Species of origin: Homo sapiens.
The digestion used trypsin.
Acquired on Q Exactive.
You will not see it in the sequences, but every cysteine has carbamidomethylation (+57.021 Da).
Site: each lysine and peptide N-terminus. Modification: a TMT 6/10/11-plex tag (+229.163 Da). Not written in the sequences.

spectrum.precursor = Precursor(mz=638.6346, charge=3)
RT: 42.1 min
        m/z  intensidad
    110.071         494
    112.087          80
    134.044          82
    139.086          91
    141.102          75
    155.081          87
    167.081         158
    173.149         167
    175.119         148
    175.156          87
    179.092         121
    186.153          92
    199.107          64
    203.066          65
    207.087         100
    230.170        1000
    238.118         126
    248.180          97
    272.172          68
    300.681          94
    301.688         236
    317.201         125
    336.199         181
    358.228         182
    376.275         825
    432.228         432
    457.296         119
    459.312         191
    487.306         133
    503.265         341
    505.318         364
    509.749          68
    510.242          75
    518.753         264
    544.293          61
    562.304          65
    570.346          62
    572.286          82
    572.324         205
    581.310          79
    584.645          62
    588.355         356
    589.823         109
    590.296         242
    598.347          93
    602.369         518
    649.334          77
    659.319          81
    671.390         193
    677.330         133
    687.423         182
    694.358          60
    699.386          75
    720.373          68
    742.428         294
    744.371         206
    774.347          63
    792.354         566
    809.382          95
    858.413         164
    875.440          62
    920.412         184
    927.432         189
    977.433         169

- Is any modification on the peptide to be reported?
  The answer is yes: phosphorylation on S11.

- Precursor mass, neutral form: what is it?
  Computed: 1912.882 Da. Method: (m/z − 1.00728) × 3.

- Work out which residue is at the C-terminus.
  The residue is lysine (K).

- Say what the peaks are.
  376.275 [y1 +K], 505.318 [y2 +E], 602.369 [y3 +P], 301.688 [y3++], 317.201 [b1 +S], 432.228 [b2 +D], 503.265 [b3 +A], 590.296 [b4 +S], 677.330 [b5 +S], 792.354 [b6 +D], 920.412 [b7 +Q], 977.433 [b8 +G], 487.306 [y2-H2O], 671.390 [y4-H3PO4], 336.199 [y4-H3PO4++], 742.428 [y5-H3PO4], 572.286 [b4-H2O], 659.319 [b5-H2O], 774.347 [b6-H2O], 562.304 [a4], 649.334 [a5], 155.081 [internal GP], 203.066 [internal SD], 230.170 [tag ion]

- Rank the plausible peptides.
  SDASSDQGPAS[Phospho]PEK - 0.99

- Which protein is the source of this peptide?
  Bridge-like lipid transfer protein family member 3A (BLTP3A, Q6BDS2), residues 918 to 931.

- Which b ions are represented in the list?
  b1, b2, b3, b4, b5, b6, b7 and b8.